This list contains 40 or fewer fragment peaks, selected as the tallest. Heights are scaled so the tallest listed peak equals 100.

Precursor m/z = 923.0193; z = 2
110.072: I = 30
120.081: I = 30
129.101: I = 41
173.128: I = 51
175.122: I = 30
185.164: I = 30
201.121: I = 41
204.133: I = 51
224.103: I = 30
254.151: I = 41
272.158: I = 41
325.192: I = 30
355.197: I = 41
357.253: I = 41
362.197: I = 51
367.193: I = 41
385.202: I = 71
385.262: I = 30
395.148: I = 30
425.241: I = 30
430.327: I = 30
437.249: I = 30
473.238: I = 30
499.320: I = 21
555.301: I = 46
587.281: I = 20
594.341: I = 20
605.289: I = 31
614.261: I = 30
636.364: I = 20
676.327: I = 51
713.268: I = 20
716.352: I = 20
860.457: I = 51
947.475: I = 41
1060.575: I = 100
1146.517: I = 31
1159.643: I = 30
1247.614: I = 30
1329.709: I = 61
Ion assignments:
y1-H2O 129.101
a2 173.128
b2 201.121
y2 204.133
internal TLG-H2O 254.151
internal TLG 272.158
y4 362.197
b4-H2O 385.202
y5-NH3 473.238
y6-H2O 587.281
y6 605.289
y7 676.327
y9 860.457
y10 947.475
y11 1060.575
y12 1159.643
Peptide call: SLTTLGLVISALADQSAGK
Assignment confidence: secure
Modified residues: none
Molecular formula: C80H141N21O28
Bond coverage: 9 of 18
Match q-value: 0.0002
Protein match: Kinesin family member 13B (KIF13B, A0A5F9CWK6)
Precursor neutral mass: 1844.024 Da

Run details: Sample origin: Oryctolagus cuniculus cuniculus. The sample: strain: paternal line R; material: spermatozoa. Enzyme: trypsin. Tandem mass spectra were obtained on TripleTOF 5600.